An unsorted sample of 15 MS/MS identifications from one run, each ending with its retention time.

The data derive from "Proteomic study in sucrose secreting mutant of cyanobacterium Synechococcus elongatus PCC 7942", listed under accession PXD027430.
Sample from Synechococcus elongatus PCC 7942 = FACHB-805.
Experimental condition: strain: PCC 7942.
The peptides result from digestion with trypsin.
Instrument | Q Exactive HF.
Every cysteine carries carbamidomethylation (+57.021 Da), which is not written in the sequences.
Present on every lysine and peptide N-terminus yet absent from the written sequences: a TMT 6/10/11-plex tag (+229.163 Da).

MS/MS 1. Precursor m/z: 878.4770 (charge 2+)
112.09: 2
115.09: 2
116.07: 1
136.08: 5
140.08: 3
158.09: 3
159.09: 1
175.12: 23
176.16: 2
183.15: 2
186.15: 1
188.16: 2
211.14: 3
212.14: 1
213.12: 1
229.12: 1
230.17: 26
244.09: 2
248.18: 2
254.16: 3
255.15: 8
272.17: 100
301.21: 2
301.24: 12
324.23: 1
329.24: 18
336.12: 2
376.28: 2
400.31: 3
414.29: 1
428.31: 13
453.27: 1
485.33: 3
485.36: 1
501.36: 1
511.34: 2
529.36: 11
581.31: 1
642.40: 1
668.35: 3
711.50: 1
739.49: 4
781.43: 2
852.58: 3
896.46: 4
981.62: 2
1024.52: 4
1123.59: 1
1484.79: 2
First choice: VVTPLLESWDDPR, probability 0.99
Peak assignments:
- y1, 175.12
- y2, 272.17
- b1, 329.24
- b2, 428.31
- b3, 529.36
- b5, 739.49
- b6, 852.58
- b7, 981.62
- b11, 1484.79
- y1-NH3, 158.09
- y2-H2O, 254.16
- y2-NH3, 255.15
- b3-H2O, 511.34
- a1, 301.24
- a2, 400.31
- a3, 501.36
- a5, 711.50
- int PL-CO, 183.15
- int PL, 211.14
- int PLL, 324.23
- int PLLE, 453.27
- immonium R-NH3, 112.09
- immonium W, 159.09
- cleaved tag, 230.17
tR = 78.9 min

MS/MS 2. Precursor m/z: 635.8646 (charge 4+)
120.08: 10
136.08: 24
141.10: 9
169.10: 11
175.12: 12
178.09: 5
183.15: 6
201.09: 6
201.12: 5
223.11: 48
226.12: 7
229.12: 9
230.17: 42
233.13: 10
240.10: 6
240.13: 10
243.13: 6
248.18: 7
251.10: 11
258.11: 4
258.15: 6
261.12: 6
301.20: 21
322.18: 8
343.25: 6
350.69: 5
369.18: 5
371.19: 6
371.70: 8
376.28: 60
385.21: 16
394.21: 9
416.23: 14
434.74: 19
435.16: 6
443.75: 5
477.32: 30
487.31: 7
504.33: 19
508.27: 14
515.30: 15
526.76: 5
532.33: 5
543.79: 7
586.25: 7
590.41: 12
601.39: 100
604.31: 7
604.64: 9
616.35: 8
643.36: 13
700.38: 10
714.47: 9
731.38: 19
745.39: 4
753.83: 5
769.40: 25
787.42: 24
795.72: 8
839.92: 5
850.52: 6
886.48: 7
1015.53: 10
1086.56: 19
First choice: ADVQGSVEAILGSLEQLPQK, probability 0.99
Peak assignments:
- y1, 376.28
- y2, 504.33
- y3, 601.39
- y3(2+), 301.20
- y4, 714.47
- b2, 416.23
- b3, 515.30
- b4, 643.36
- b5, 700.38
- b6, 787.42
- b7, 886.48
- b8, 1015.53
- b9, 1086.56
- b6-H2O, 769.40
- a3, 487.31
- int EA, 201.09
- int SL, 201.12
- int PQ, 226.12
- int VE, 229.12
- int EQ-H2O, 240.10
- int LGS-H2O, 240.13
- int LE, 243.13
- int EQ, 258.11
- int LGS, 258.15
- int LEQ, 371.19
- cleaved tag, 230.17
tR = 105.4 min

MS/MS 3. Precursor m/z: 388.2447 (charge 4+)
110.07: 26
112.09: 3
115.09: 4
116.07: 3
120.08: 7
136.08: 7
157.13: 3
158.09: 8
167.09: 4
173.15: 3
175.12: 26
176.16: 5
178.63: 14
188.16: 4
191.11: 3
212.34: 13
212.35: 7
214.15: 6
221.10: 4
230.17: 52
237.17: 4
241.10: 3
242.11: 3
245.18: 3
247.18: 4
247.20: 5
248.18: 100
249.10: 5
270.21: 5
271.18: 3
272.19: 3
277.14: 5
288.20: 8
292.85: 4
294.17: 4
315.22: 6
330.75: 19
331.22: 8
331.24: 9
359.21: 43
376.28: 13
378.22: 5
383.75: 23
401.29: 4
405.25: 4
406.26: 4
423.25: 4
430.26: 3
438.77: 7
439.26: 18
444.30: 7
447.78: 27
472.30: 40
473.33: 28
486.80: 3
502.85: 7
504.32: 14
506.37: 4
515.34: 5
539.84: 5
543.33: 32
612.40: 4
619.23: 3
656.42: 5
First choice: ELALQHRPK, probability 0.99
Peak assignments:
- y1, 376.28
- y2, 473.33
- y2(2+), 237.17
- y3(2+), 315.22
- y4(2+), 383.75
- y5(2+), 447.78
- y6(2+), 504.32
- y7(2+), 539.84
- b1, 359.21
- b2, 472.30
- b3, 543.33
- b4, 656.42
- y3-NH3, 612.40
- y5-NH3(2+), 439.26
- a1, 331.22
- a2, 444.30
- a3, 515.34
- int HR, 294.17
- immonium H, 110.07
- immonium R-NH3, 112.09
- cleaved tag, 230.17
tR = 19.7 min

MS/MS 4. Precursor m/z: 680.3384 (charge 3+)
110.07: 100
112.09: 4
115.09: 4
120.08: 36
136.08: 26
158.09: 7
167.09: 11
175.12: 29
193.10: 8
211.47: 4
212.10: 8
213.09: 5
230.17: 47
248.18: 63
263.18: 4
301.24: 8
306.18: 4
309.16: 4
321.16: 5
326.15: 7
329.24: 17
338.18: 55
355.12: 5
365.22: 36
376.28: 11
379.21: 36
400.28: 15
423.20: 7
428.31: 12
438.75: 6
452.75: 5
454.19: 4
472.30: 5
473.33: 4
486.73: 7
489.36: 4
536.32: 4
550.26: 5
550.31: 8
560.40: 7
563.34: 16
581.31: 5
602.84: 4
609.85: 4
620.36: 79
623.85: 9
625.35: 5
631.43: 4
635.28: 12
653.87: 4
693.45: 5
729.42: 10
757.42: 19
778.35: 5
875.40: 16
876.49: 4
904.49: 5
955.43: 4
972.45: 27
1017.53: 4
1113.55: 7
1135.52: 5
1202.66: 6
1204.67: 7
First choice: VAYGHFYPPNNPDYR, probability 0.99
Peak assignments:
- y1, 175.12
- y2, 338.18
- y4, 550.26
- y6, 778.35
- y7, 875.40
- y8, 972.45
- y8(2+), 486.73
- y9, 1135.52
- b1, 329.24
- b2, 400.28
- b3, 563.34
- b4, 620.36
- b5, 757.42
- b5(2+), 379.21
- b6, 904.49
- b6(2+), 452.75
- y1-NH3, 158.09
- y2-NH3, 321.16
- y8-NH3, 955.43
- a1, 301.24
- a5, 729.42
- a6, 876.49
- int PN, 212.10
- int PD, 213.09
- int PPN, 309.16
- int PNN, 326.15
- int PPNN, 423.20
- int PPNNPD, 635.28
- immonium H, 110.07
- immonium R-NH3, 112.09
- immonium F, 120.08
- immonium Y, 136.08
- cleaved tag, 230.17
tR = 43.0 min

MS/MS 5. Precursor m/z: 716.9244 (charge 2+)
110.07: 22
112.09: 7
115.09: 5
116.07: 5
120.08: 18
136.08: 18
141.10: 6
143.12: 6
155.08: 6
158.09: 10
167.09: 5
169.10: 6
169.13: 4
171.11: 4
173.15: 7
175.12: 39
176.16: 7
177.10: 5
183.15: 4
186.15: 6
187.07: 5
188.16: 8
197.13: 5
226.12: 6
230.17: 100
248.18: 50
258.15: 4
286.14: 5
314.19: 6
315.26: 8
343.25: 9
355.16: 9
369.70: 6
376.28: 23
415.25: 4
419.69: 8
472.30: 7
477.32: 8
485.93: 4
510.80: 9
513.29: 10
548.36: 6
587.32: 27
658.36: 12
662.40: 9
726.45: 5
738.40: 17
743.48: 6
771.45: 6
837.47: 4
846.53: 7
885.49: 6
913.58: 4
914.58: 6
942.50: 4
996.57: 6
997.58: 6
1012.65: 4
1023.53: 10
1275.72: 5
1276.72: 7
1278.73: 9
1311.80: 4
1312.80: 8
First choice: LEDAINATK, probability 0.99
Peak assignments:
- y1, 376.28
- y2, 477.32
- y3, 548.36
- y4, 662.40
- y6, 846.53
- b1, 343.25
- b2, 472.30
- b3, 587.32
- b4, 658.36
- b5, 771.45
- b6, 885.49
- y6-NH3(2+), 415.25
- a1, 315.26
- cleaved tag, 230.17
tR = 50.2 min

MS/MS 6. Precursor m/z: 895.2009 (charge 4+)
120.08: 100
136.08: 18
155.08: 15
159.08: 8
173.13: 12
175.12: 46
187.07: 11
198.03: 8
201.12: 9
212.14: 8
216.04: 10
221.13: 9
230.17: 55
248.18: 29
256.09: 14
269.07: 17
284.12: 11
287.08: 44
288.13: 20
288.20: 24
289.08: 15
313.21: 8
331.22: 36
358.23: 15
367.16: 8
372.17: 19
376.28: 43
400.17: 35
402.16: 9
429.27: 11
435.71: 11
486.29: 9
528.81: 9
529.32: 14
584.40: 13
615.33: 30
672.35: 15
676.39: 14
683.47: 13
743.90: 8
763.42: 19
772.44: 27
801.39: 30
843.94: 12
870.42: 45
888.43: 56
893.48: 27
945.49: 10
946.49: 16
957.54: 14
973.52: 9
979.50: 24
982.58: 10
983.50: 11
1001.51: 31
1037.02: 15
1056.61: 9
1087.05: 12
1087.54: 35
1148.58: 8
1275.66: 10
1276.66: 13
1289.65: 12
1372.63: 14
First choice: QAGEGESIFGTVTNGDVAEAIQVATTQEVDRR, probability 0.99
Peak assignments:
- y1, 175.12
- y2, 331.22
- y13(2+), 743.90
- y15(2+), 843.94
- y16(2+), 893.48
- y18(2+), 979.50
- y20(2+), 1087.05
- b1, 358.23
- b2, 429.27
- b3, 486.29
- b4, 615.33
- b5, 672.35
- b6, 801.39
- b7, 888.43
- b8, 1001.51
- b9, 1148.58
- y2-H2O, 313.21
- b7-H2O, 870.42
- b8-H2O, 983.50
- a8, 973.52
- int GT, 159.08
- int SI-CO, 173.13
- int GE, 187.07
- int SI, 201.12
- immonium F, 120.08
- cleaved tag, 230.17
tR = 84.2 min

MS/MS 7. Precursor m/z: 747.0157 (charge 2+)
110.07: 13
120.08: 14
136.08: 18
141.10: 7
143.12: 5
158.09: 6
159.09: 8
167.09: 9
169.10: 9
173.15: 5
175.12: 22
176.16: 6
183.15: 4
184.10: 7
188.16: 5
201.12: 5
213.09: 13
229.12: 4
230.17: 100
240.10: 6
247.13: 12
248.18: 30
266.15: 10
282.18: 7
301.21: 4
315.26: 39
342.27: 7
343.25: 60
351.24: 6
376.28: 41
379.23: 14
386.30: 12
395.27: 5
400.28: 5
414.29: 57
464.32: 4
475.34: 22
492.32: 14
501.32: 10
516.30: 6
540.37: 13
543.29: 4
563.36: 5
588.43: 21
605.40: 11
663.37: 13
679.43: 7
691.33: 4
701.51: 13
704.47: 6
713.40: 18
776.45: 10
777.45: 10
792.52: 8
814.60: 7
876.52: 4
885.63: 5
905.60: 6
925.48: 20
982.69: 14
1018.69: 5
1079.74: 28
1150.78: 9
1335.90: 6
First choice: IAPPALLLVK, probability 0.99
Peak assignments:
- y1, 376.28
- y2, 475.34
- y3, 588.43
- y4, 701.51
- y5, 814.60
- y6, 885.63
- y7, 982.69
- y8, 1079.74
- y8(2+), 540.37
- y9, 1150.78
- b1, 343.25
- b2, 414.29
- b5, 679.43
- b6, 792.52
- b7, 905.60
- b8, 1018.69
- a1, 315.26
- a2, 386.30
- int AP-CO, 141.10
- int AP, 169.10
- int APP, 266.15
- int PAL, 282.18
- int PPAL, 379.23
- int PALL, 395.27
- int PPALL, 492.32
- int PPALLL, 605.40
- cleaved tag, 230.17
tR = 81.8 min

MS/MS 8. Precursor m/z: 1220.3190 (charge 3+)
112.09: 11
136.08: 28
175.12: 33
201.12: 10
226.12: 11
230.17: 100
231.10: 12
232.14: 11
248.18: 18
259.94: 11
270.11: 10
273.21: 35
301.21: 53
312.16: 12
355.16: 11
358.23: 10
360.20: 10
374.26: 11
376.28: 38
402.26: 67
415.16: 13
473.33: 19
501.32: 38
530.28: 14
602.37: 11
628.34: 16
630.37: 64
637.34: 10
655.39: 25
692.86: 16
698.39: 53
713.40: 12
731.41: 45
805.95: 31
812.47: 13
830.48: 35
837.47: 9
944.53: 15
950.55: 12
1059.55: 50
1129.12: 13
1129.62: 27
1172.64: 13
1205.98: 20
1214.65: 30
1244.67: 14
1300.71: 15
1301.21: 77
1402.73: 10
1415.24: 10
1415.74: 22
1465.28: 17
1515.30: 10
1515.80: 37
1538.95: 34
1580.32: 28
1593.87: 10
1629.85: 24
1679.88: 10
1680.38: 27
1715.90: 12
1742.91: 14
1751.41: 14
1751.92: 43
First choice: ATVETVNDLTEYLGALEATEQTILRPQIQGR, probability 0.99
Peak assignments:
- y1, 175.12
- y2, 232.14
- y3, 360.20
- y6, 698.39
- y11(2+), 655.39
- y14(2+), 805.95
- y20(2+), 1129.12
- y23(2+), 1300.71
- y25(2+), 1415.24
- y27(2+), 1515.30
- y30(2+), 1679.88
- b1, 301.21
- b2, 402.26
- b3, 501.32
- b4, 630.37
- b5, 731.41
- b6, 830.48
- b7, 944.53
- b8, 1059.55
- b9, 1172.64
- b11, 1402.73
- b30(2+), 1742.91
- y7-NH3, 837.47
- y8-NH3, 950.55
- b5-H2O, 713.40
- b6-H2O, 812.47
- a1, 273.21
- a2, 374.26
- a3, 473.33
- a4, 602.37
- precursor-NH3(3+), 1214.65
- int TV, 201.12
- int PQ, 226.12
- int ET, 231.10
- immonium R-NH3, 112.09
- immonium Y, 136.08
- cleaved tag, 230.17
- y20(2+) 13C, 1129.62
- y25(2+) 13C, 1415.74
- y30(2+) 13C, 1680.38
tR = 108.0 min

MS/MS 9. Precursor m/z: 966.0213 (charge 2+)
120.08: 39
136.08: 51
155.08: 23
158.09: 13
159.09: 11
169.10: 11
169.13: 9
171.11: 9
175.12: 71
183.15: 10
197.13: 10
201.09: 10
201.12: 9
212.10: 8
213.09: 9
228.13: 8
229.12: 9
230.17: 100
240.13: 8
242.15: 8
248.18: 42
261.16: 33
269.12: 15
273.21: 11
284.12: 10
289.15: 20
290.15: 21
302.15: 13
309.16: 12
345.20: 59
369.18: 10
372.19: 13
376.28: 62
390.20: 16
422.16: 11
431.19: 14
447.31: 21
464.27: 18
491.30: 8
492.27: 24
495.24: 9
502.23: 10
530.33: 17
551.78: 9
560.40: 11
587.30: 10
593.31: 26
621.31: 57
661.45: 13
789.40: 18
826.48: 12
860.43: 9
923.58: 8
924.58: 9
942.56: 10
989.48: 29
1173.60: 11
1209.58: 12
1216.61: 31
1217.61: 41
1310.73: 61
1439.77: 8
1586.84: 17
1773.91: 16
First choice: DFEPAAEIAVELLER, probability 0.99
Peak assignments:
- y1, 175.12
- y4, 530.33
- y8, 942.56
- y12, 1310.73
- y13, 1439.77
- y14, 1586.84
- b1, 345.20
- b2, 492.27
- b3, 621.31
- b5, 789.40
- b6, 860.43
- b7, 989.48
- b9, 1173.60
- y1-NH3, 158.09
- a2, 464.27
- a3, 593.31
- int PAA, 240.13
- int EPAA, 369.18
- immonium F, 120.08
- cleaved tag, 230.17
tR = 103.9 min

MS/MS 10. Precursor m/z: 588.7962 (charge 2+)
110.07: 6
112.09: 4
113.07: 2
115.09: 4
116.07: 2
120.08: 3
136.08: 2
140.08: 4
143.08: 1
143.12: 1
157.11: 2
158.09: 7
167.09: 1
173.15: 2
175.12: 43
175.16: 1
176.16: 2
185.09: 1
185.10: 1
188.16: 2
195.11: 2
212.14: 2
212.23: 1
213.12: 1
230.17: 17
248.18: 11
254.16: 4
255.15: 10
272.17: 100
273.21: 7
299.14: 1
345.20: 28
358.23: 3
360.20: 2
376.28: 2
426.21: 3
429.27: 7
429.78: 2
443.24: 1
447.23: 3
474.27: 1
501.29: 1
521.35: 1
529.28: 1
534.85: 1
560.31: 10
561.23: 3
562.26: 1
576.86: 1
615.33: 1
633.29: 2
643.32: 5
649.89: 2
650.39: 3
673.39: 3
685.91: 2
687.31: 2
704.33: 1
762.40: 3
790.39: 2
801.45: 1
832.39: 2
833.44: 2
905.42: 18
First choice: DPSNFDPR, probability 0.99
Peak assignments:
- y1, 175.12
- y2, 272.17
- y7, 832.39
- b1, 345.20
- b3, 529.28
- b4, 643.32
- b5, 790.39
- b6, 905.42
- y1-H2O, 157.11
- y1-NH3, 158.09
- y2-H2O, 254.16
- y2-NH3, 255.15
- a3, 501.29
- a4, 615.33
- a5, 762.40
- int PS, 185.09
- int PSN, 299.14
- int PSNFD, 561.23
- immonium R-NH3, 112.09
- immonium F, 120.08
- cleaved tag, 230.17
tR = 31.7 min

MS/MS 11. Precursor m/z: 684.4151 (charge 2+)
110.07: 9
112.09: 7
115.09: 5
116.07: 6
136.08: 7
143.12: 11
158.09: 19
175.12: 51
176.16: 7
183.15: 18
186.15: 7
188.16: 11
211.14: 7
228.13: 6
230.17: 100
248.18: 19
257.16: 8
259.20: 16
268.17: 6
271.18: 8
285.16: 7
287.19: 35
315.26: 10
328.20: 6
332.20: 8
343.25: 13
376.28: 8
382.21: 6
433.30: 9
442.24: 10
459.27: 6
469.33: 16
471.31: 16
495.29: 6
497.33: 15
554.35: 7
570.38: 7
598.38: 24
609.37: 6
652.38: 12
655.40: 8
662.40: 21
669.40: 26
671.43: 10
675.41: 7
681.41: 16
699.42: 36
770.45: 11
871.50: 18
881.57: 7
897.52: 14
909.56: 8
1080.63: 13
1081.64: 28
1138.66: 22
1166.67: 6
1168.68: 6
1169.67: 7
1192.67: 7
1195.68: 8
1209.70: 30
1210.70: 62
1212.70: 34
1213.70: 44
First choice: GPLTTPIGGGIR, probability 0.99
Peak assignments:
- y1, 175.12
- y5, 459.27
- y7, 669.40
- y8, 770.45
- y9, 871.50
- y11, 1081.64
- b1, 287.19
- b3, 497.33
- b4, 598.38
- b5, 699.42
- b7, 909.56
- b10, 1080.63
- y1-NH3, 158.09
- y2-NH3, 271.18
- y3-NH3, 328.20
- y5-NH3, 442.24
- y7-NH3, 652.38
- b5-H2O, 681.41
- a1, 259.20
- a3, 469.33
- a4, 570.38
- a5, 671.43
- a7, 881.57
- precursor-H2O(2+), 675.41
- int IGG, 228.13
- int PIG, 268.17
- int IGGG, 285.16
- int PIGGG, 382.21
- int PIGGGI, 495.29
- immonium R-NH3, 112.09
- cleaved tag, 230.17
tR = 48.9 min

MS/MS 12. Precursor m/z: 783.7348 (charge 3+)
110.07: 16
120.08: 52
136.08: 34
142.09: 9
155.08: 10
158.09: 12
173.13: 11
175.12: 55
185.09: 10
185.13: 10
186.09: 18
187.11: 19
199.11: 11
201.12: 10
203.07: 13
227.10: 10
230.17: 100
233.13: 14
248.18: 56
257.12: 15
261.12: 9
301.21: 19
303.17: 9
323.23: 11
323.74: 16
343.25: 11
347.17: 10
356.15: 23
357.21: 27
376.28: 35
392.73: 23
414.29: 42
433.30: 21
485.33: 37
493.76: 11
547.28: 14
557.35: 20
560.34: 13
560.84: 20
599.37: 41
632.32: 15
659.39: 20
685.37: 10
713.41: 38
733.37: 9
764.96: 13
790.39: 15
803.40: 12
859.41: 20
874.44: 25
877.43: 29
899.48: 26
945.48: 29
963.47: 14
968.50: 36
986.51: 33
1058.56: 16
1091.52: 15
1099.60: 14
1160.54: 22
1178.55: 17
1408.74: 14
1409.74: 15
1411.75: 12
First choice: WSETGSVDSLLAAQQSLGDR, probability 0.99
Peak assignments:
- y1, 175.12
- y3, 347.17
- y5, 547.28
- y7, 803.40
- y8, 874.44
- y9, 945.48
- y10, 1058.56
- b3, 632.32
- b4, 733.37
- b5, 790.39
- b6, 877.43
- b8, 1091.52
- b9, 1178.55
- y1-NH3, 158.09
- b6-H2O, 859.41
- b9-H2O, 1160.54
- cleaved tag, 230.17
tR = 77.8 min

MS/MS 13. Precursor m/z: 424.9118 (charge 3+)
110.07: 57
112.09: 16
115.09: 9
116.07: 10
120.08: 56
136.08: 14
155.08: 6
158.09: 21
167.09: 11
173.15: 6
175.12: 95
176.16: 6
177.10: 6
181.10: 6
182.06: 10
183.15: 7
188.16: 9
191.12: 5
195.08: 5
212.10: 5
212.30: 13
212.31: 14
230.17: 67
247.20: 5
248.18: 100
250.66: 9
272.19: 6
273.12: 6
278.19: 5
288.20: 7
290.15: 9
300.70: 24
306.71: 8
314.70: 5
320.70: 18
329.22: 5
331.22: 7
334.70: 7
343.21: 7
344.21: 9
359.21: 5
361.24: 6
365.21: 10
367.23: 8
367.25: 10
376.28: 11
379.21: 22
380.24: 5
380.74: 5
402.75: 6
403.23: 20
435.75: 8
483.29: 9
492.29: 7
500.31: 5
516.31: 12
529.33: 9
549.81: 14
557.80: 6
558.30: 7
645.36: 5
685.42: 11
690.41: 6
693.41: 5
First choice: NRQELLDR, probability 0.99
Peak assignments:
- y1, 175.12
- y2, 290.15
- y3, 403.23
- y4, 516.31
- y5, 645.36
- b1, 344.21
- b2, 500.31
- b2(2+), 250.66
- b4(2+), 379.21
- b5(2+), 435.75
- b6(2+), 492.29
- b7(2+), 549.81
- y1-NH3, 158.09
- y2-NH3, 273.12
- b2-NH3, 483.29
- immonium R-NH3, 112.09
- cleaved tag, 230.17
tR = 16.8 min

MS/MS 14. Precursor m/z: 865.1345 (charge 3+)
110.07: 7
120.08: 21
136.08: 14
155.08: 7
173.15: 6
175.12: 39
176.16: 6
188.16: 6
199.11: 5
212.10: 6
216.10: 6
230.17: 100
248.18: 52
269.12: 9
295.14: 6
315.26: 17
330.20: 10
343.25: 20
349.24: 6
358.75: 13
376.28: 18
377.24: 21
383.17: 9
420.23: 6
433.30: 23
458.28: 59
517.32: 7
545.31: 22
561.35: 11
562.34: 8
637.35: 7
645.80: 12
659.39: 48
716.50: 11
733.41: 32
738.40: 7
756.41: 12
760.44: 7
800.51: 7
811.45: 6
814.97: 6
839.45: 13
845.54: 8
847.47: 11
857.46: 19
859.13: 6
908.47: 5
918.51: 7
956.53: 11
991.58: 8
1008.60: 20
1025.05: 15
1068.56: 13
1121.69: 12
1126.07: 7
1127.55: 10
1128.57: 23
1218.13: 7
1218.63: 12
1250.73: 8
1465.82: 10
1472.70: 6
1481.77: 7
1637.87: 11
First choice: IDSPGGTVGDSQEIYEALKR, probability 0.99
Peak assignments:
- y1, 175.12
- y4, 716.50
- y4(2+), 358.75
- y5, 845.54
- y6, 1008.60
- y7, 1121.69
- y7(2+), 561.35
- y8, 1250.73
- y10, 1465.82
- y10(2+), 733.41
- y12, 1637.87
- y17(2+), 1025.05
- y18(2+), 1068.56
- y19(2+), 1126.07
- b1, 343.25
- b2, 458.28
- b3, 545.31
- b6, 756.41
- b7, 857.46
- b8, 956.53
- b10, 1128.57
- b13, 1472.70
- y6-NH3, 991.58
- b6-H2O, 738.40
- b7-H2O, 839.45
- a1, 315.26
- a3, 517.32
- precursor-H2O(3+), 859.13
- int PG, 155.08
- int PGG, 212.10
- int SQ, 216.10
- immonium Y, 136.08
- cleaved tag, 230.17
tR = 65.4 min

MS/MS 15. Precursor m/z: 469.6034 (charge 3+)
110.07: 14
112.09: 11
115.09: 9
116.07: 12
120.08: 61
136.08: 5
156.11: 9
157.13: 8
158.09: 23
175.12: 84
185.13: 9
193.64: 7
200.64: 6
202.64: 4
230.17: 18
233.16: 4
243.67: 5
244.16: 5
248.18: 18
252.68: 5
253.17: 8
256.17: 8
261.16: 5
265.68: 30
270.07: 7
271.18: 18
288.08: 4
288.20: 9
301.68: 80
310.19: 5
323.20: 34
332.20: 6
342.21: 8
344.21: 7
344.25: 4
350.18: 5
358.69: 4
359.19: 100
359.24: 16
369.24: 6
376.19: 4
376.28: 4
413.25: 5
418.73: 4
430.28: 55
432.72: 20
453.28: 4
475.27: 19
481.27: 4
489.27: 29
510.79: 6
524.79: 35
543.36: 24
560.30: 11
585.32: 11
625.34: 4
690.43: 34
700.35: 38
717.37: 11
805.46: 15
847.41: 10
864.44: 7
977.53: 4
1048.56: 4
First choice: RTDDFLAALR, probability 0.99
Peak assignments:
- y1, 175.12
- y2, 288.20
- y3, 359.24
- y4, 430.28
- y5, 543.36
- y6, 690.43
- y7, 805.46
- b1(2+), 193.64
- b2(2+), 244.16
- b3(2+), 301.68
- b4, 717.37
- b4(2+), 359.19
- b5, 864.44
- b5(2+), 432.72
- b6, 977.53
- b6(2+), 489.27
- b7, 1048.56
- b7(2+), 524.79
- b8(2+), 560.30
- y1-NH3, 158.09
- y2-NH3, 271.18
- y3-NH3, 342.21
- y4-NH3, 413.25
- b3-NH3, 585.32
- b4-NH3, 700.35
- b4-H2O(2+), 350.18
- b5-NH3, 847.41
- int LA-CO, 157.13
- int LA, 185.13
- int FL-CO, 233.16
- int LAA, 256.17
- int FL, 261.16
- int FLA, 332.20
- int DFL, 376.19
- immonium R-NH3, 112.09
- immonium F, 120.08
- cleaved tag, 230.17
tR = 51.1 min